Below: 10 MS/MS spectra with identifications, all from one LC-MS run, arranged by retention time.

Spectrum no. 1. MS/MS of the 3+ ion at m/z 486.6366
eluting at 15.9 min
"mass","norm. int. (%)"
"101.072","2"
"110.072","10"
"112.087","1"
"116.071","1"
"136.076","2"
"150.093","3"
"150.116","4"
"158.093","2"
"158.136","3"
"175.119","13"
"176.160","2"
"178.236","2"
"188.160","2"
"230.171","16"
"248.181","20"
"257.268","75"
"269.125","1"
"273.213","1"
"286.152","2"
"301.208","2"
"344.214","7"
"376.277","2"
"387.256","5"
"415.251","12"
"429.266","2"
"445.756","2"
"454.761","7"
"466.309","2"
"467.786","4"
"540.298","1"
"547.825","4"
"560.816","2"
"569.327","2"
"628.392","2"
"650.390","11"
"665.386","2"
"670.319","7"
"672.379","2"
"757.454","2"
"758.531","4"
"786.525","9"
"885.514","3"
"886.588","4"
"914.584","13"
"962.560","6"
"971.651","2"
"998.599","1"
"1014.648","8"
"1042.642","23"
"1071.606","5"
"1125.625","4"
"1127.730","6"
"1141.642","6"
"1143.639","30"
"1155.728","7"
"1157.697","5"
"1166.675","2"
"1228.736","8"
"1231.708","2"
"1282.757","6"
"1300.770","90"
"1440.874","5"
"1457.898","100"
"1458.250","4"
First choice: (tmt)-AQK(tmt)QQIQR
Confidence: high, 90%
Elemental formula: C57[13C]8H114N18[15N]2O17 | Precursor mass error: -0.0 ppm
Marked peaks:
1457.898 → prec
1042.642 → b5
230.171 → tag ion
175.119 → y1
914.584 → b4
786.525 → b3
1014.648 → a5
1155.728 → b6
1127.730 → a6
1157.697 → y7
758.531 → a3
886.588 → a4
101.072 → Imm-Q
286.152 → y2-NH3
301.208 → b1
158.093 → y1-NH3
672.379 → y5
429.266 → b2
273.213 → a1
112.087 → Imm-R-NH3

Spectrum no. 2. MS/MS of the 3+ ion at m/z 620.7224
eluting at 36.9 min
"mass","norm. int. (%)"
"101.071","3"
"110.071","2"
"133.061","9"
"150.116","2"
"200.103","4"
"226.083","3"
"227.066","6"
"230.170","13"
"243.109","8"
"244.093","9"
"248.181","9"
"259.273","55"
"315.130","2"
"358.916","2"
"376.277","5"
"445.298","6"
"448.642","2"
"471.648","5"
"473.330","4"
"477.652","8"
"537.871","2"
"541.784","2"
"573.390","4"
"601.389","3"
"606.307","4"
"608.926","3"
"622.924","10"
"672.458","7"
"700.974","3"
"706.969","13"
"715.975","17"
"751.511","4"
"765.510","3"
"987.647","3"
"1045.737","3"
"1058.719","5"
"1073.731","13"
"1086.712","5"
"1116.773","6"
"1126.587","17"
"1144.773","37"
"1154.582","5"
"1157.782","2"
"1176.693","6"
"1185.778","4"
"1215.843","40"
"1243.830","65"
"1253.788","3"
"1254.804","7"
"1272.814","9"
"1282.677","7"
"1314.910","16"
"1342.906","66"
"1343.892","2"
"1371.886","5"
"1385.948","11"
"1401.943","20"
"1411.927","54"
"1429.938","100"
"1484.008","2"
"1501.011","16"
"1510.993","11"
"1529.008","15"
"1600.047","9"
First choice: (tmt)-K(tmt)K(tmt)EAVVSVAQN
Confidence: very high, 99%
Elemental formula: C74[13C]12H149N18[15N]3O23 | Precursor mass error: +0.3 ppm
Marked peaks:
1429.938 → b7
1342.906 → b6
1243.830 → b5
1411.927 → b7-H2O
1215.843 → a5
1144.773 → b4
1401.943 → a7
1314.910 → a6
1501.011 → a8
1529.008 → b8
230.170 → tag ion
1073.731 → b3
1510.993 → b8-H2O
244.093 → y2-NH3
1600.047 → b9
133.061 → y1
243.109 → y2-H2O
1116.773 → a4
200.103 → int AQ
101.071 → Imm-Q
1045.737 → a3
315.130 → y3-NH3

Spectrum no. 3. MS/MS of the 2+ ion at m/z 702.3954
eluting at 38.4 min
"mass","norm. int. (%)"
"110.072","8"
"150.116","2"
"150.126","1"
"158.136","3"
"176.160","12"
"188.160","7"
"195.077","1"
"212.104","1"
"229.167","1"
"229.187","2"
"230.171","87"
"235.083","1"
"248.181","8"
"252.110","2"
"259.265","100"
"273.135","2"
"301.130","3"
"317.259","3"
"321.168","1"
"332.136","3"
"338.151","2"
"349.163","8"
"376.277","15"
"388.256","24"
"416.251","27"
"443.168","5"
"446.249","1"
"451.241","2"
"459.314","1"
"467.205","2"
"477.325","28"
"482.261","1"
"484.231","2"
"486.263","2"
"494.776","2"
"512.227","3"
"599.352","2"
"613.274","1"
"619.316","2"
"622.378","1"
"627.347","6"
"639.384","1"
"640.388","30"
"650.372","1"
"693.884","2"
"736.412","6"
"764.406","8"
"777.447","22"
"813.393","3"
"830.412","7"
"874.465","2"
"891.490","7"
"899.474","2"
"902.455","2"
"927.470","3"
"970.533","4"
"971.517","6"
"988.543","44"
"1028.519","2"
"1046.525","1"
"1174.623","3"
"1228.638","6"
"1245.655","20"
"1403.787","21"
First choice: (tmt)-WPNHYTK(tmt)
Confidence: very high, 99%
Elemental formula: C61[13C]8H100N14[15N]2O15 | Precursor mass error: -0.0 ppm
Marked peaks:
230.171 → tag ion
988.543 → y6
640.388 → y3
477.325 → y2
416.251 → b1
388.256 → a1
777.447 → y4
1403.787 → prec
376.277 → y1
349.163 → int PNH
764.406 → b4
110.072 → Imm-H
891.490 → y5
736.412 → a4
627.347 → b3
971.517 → y6-NH3
970.533 → y6-H2O
927.470 → b5
301.130 → int HY
512.227 → int PNHY
273.135 → int HY-CO
899.474 → a5
252.110 → int NH
494.776 → y6++
874.465 → y5-NH3
599.352 → a3
693.884 → prec-NH3++
486.263 → y6-NH3++
1028.519 → b6
459.314 → y2-H2O
622.378 → y3-H2O
212.104 → int PN
613.274 → int PNHYT
446.249 → y5++

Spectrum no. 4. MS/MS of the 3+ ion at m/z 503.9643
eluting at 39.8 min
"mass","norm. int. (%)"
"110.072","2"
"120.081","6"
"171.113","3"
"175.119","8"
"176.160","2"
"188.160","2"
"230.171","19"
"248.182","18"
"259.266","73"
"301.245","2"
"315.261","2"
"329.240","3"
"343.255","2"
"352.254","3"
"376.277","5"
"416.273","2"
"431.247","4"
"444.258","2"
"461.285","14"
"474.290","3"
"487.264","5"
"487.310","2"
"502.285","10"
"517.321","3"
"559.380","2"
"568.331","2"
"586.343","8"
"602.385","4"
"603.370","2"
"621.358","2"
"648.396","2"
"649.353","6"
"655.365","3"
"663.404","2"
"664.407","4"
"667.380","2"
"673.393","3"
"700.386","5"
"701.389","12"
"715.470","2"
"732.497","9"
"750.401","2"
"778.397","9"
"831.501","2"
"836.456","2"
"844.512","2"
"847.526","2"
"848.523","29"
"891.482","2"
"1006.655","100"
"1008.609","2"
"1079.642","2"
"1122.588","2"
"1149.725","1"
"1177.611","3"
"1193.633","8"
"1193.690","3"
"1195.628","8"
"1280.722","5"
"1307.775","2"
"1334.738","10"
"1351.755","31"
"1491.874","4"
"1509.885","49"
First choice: (tmt)-SNAFEISK(tmt)R
Confidence: high, 90%
Elemental formula: C61[13C]8H114N16[15N]2O19 | Precursor mass error: -0.4 ppm
Marked peaks:
1509.885 → prec
230.171 → tag ion
502.285 → b3
778.397 → b5
732.497 → y4
175.119 → y1
120.081 → Imm-F
649.353 → b4
602.385 → y3-NH3
431.247 → b2
1193.690 → y8
474.290 → a3
1079.642 → y7
750.401 → a5
891.482 → b6
715.470 → y4-NH3
1008.609 → y6
621.358 → a4
844.512 → y5-NH3

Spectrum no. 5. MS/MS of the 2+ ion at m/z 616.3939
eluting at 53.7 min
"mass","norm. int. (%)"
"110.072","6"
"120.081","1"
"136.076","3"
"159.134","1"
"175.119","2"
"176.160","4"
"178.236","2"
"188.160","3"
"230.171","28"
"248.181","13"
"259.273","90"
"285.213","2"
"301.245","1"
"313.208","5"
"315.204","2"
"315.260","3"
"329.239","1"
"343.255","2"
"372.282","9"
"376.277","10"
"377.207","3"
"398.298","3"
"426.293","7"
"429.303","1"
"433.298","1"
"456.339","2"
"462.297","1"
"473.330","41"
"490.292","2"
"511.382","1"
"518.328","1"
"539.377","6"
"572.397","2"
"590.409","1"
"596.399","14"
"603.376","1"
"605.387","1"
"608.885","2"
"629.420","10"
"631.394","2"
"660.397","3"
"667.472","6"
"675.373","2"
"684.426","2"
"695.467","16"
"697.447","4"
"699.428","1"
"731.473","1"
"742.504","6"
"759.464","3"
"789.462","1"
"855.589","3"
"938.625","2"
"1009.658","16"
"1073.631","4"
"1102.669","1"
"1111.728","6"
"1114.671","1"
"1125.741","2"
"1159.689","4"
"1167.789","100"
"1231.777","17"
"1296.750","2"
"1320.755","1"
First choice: (tmt)-M(ox)IIGVPK(tmt)
Confidence: very high, 99%
Elemental formula: C51[13C]8H104N10[15N]2O13S | Precursor mass error: -3.5 ppm
Marked peaks:
473.330 → y2
230.171 → tag ion
695.467 → b5-CH4SO
596.399 → b4-CH4SO
629.420 → y4
376.277 → y1
426.293 → b2-CH4SO
742.504 → y5
539.377 → b3-CH4SO
377.207 → b1
855.589 → y6
660.397 → b4
759.464 → b5
572.397 → y3
490.292 → b2
462.297 → a2
603.376 → b3
731.473 → a5

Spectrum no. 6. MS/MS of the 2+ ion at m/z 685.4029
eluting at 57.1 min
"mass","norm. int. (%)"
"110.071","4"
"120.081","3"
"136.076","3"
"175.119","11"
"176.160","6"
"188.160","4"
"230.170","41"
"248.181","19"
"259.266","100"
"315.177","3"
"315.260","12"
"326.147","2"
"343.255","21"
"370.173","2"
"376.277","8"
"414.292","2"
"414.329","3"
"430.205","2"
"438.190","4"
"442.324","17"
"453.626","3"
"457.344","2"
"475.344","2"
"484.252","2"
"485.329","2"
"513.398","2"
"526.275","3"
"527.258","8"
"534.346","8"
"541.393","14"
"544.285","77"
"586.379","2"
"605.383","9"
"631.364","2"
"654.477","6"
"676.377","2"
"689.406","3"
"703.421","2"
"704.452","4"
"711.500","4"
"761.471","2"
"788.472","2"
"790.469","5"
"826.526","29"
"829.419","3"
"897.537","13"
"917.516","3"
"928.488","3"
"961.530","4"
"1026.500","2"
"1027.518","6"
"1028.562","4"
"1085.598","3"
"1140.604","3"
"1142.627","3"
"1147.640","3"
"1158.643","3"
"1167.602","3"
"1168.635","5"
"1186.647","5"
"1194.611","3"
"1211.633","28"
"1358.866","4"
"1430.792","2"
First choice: (tmt)-LVVLGDPSGQR
Confidence: very high, 99%
Elemental formula: C57[13C]4H105N16[15N]O18 | Precursor mass error: -1.1 ppm
Marked peaks:
544.285 → y5
230.170 → tag ion
826.526 → b6
343.255 → b1
442.324 → b2
541.393 → b3
315.260 → a1
175.119 → y1
527.258 → y5-NH3
654.477 → b4
711.500 → b5
928.488 → y9
526.275 → y5-H2O
414.329 → a2
829.419 → y8
370.173 → int PSGQ
513.398 → a3
430.205 → y4-NH3
Looks chimeric with: (tmt)-IAATFGPYSGR, charge 2, m/z 684.88; its peaks: b2 414.292, b3 485.329, b4 586.379, b6 790.469, y10 1026.500

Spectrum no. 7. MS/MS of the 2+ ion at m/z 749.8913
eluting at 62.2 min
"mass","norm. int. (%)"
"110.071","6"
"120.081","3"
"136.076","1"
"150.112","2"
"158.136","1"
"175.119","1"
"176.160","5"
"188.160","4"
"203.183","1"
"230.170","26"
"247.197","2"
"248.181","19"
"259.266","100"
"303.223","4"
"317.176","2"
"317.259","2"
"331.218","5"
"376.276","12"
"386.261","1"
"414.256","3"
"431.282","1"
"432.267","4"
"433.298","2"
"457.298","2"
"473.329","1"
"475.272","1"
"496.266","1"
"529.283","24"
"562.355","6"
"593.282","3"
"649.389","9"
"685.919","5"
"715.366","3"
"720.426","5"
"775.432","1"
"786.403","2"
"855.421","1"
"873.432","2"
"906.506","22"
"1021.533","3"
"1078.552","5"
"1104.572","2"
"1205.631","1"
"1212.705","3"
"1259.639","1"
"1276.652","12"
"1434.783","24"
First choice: (tmt)-TM(ox)DWASWK(tmt)
Confidence: very high, 99%
Elemental formula: C63[13C]8H105N13[15N]2O18S | Precursor mass error: -0.8 ppm
Marked peaks:
230.170 → tag ion
529.283 → b3-CH4SO
906.506 → y5
376.276 → y1
649.389 → y3
562.355 → y2
331.218 → b1
720.426 → y4
303.223 → a1
593.282 → b3
1021.533 → y6
715.366 → b4-CH4SO
414.256 → b2-CH4SO
1104.572 → y7-CH4SO
786.403 → b5-CH4SO
873.432 → b6-CH4SO

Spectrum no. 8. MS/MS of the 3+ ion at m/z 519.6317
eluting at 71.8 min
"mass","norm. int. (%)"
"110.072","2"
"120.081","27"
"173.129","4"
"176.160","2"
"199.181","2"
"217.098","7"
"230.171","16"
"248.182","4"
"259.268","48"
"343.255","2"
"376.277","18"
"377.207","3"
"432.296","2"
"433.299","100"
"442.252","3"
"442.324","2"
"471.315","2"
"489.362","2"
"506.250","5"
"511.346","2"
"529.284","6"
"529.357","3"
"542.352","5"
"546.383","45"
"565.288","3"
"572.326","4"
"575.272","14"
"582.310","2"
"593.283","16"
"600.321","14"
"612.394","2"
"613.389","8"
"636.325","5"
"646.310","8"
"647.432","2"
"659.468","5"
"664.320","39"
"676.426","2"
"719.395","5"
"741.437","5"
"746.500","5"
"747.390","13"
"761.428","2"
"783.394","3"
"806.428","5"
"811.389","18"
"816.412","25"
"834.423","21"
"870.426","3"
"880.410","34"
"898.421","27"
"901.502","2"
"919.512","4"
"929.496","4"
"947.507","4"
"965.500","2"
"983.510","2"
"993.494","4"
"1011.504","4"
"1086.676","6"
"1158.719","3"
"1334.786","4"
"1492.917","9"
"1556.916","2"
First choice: (tmt)-M(ox)ESAFSLLGK(tmt)
Confidence: very high, 99%
Elemental formula: C64[13C]8H119N13[15N]2O20S | Precursor mass error: +3.0 ppm
Marked peaks:
433.299 → y2
546.383 → y3
664.320 → b4
880.410 → b6-H2O
898.421 → b6
120.081 → Imm-F
834.423 → b6-CH4SO
811.389 → b5
376.277 → y1
593.283 → b3
230.171 → tag ion
575.272 → b3-H2O
600.321 → b4-CH4SO
747.390 → b5-CH4SO
646.310 → b4-H2O
529.284 → b3-CH4SO
506.250 → b2
636.325 → a4
659.468 → y4
746.500 → y5
1011.504 → b7
993.494 → b7-H2O
947.507 → b7-CH4SO
529.357 → y3-NH3
377.207 → b1
783.394 → a5
565.288 → a3
870.426 → a6
442.252 → b2-CH4SO
983.510 → a7

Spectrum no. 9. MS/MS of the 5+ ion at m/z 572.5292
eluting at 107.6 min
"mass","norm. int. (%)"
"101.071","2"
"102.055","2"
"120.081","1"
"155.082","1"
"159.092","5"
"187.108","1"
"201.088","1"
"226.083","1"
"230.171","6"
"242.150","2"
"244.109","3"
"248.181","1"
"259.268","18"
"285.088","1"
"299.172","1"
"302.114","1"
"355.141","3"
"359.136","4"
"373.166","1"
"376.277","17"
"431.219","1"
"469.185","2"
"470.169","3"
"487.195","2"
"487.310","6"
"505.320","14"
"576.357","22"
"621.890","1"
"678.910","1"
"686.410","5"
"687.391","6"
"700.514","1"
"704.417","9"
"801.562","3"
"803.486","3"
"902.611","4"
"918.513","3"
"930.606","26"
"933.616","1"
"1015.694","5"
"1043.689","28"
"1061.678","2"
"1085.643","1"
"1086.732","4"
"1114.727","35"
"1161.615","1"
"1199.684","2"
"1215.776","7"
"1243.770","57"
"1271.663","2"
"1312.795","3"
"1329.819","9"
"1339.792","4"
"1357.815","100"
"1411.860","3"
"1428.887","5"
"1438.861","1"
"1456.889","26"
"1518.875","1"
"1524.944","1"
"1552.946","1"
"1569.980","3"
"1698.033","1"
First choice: (tmt)-K(tmt)LTELAENVLQGWDVQAEK(tmt)
Confidence: very high, 99%
Elemental formula: C120[13C]12H215N28[15N]3O38 | Precursor mass error: -2.2 ppm
Marked peaks:
1357.815 → b8
1243.770 → b7
1114.727 → b6
1043.689 → b5
1456.889 → b9
930.606 → b4
576.357 → y3
376.277 → y1
505.320 → y2
1329.819 → a8
704.417 → y4
1215.776 → a7
230.171 → tag ion
487.310 → y2-H2O
687.391 → y4-NH3
1428.887 → a9
1015.694 → a5
686.410 → y4-H2O
159.092 → Imm-W
1339.792 → b8-H2O
902.611 → a4
359.136 → int GWD
1086.732 → a6
1569.980 → b10
918.513 → y6
801.562 → b3
803.486 → y5
244.109 → int GW
101.071 → Imm-Q
242.150 → int LQ
1271.663 → y9-H2O
487.195 → int QGWD
102.055 → Imm-E
1438.861 → b9-H2O
302.114 → int WD
1161.615 → y8
1552.946 → b10-NH3
1698.033 → b11
201.088 → int AE
299.172 → int LQG
700.514 → b2

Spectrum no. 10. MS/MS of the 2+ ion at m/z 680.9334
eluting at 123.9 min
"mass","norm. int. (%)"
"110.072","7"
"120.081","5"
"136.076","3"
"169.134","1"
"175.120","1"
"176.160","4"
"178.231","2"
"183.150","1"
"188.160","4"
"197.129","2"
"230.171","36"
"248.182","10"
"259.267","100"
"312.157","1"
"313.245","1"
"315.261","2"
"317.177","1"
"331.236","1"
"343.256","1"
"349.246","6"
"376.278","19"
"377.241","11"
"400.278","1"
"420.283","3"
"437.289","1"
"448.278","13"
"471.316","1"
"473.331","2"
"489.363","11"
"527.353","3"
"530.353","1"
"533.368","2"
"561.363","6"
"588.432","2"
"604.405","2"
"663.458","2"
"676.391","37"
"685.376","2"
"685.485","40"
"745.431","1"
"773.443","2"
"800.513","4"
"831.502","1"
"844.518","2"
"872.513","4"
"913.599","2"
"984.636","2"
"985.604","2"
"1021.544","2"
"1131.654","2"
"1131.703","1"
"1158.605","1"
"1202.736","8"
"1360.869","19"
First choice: (tmt)-FALDPVLK(tmt)
Confidence: very high, 99%
Elemental formula: C60[13C]8H111N11[15N]2O15 | Precursor mass error: -0.7 ppm
Marked peaks:
685.485 → y4
676.391 → b4
230.171 → tag ion
1360.869 → prec
376.278 → y1
448.278 → b2
489.363 → y2
377.241 → b1
349.246 → a1
561.363 → b3
120.081 → Imm-F
800.513 → y5
872.513 → b6
420.283 → a2
773.443 → b5
984.636 → y7
588.432 → y3
844.518 → a6
913.599 → y6
533.368 → a3
985.604 → b7
197.129 → int PV
169.134 → int PV-CO
312.157 → int DPV

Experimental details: Source species: Bacillus subtilis PY79. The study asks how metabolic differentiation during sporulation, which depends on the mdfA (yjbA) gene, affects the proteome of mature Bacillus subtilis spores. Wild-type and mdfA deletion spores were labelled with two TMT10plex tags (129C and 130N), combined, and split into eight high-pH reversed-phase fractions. Recorded for this sample: strain: PY79; material: mature spores; extract: high pH reversed-phase peptide fraction; fraction: 6. Digestion enzyme: trypsin. Which instrument? Orbitrap Fusion.